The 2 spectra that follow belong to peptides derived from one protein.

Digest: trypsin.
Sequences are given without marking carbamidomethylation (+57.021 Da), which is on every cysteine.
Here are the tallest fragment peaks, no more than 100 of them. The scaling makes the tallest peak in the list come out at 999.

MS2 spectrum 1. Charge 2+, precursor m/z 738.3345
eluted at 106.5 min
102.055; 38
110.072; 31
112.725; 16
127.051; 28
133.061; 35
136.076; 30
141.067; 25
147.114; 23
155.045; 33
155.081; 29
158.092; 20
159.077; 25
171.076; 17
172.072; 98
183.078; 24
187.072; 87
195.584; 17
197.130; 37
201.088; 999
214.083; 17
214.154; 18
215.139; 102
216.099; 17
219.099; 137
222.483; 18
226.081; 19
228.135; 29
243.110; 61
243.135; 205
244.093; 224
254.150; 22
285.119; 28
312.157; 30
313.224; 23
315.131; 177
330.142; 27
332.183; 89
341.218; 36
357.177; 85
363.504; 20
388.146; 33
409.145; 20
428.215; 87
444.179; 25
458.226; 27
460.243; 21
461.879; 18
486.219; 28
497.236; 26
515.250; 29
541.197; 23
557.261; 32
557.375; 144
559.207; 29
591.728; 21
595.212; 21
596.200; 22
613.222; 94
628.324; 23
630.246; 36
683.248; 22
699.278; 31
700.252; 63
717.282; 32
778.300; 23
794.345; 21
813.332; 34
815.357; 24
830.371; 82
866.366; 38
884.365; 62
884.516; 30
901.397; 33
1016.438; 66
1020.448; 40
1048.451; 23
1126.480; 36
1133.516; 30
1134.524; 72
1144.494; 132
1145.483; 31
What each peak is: 219.10: y2 +EA; 332.18: y3 +I; 460.24: y4 +Q; 172.07: b2 +GN; 243.11: b3 +A; 330.14: b4 +S; 444.18: b5 +N; 559.21: b6 +D; 630.25: b7 +A; 717.28: b8 +S; 830.37: b9 +L; 901.40: b10 +A; 1016.44: b11 +D; 1144.49: b12 +Q; 201.09: y2-H2O; 557.26: y5-H2O; 155.05: b2-NH3; 226.08: b3-NH3; 541.20: b6-H2O; 613.22: b7-NH3; 699.28: b8-H2O; 700.25: b8-NH3; 813.33: b9-NH3; 884.37: b10-NH3; 1126.48: b12-H2O; 141.07: AS-H2O internal; 159.08: AS internal; 187.07: DA internal; 215.14: IE-CO internal; 216.10: DQ-CO internal; 243.14: IE internal; 244.09: DQ internal; 315.13: ADQ internal; 357.18: DQI internal; 388.15: ASND internal; 428.22: LADQ internal; 486.22: DQIE internal; 102.06: imm(E)
Peptide call: GNASNDASLADQIEA (prob. 99%)

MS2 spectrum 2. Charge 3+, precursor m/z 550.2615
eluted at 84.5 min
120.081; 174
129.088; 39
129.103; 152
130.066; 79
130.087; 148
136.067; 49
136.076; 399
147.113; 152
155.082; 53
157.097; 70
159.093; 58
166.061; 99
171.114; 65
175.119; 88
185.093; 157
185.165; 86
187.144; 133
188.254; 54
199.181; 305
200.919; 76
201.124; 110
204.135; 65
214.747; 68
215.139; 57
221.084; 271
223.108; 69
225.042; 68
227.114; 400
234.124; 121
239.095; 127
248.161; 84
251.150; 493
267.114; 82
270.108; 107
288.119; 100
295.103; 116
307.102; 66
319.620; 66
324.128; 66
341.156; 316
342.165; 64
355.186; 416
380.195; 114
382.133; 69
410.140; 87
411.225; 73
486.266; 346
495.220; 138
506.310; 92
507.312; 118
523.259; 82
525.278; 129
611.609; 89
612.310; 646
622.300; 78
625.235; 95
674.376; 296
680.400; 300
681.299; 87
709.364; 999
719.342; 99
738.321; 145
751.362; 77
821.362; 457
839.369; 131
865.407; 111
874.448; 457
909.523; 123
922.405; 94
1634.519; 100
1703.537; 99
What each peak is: 227.11: y2 +HA; 341.16: y3 +N; 525.28: y5 +AI; 612.31: y6 +S; 709.36: y7 +P; 355.19: y7++; 251.15: b2 +IH; 380.20: b3 +E; 495.22: b4 +D; 681.30: b5 +W; 738.32: b6 +G; 839.37: b7 +T; 324.13: y3-NH3; 821.36: b7-H2O; 922.41: b8-H2O; 157.10: PS-CO internal; 185.09: PS internal; 382.13: HED internal; 159.09: imm(W)
Peptide call: IHEDWGTTPSAINHA (prob. 99%)

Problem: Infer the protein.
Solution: Urease subunit beta (ureB, P69996, Helicobacter pylori).

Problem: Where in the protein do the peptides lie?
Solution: GNASNDASLADQIEA (199-213), IHEDWGTTPSAINHA (220-234).

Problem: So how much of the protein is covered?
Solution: Coverage 5% (30/569 residues).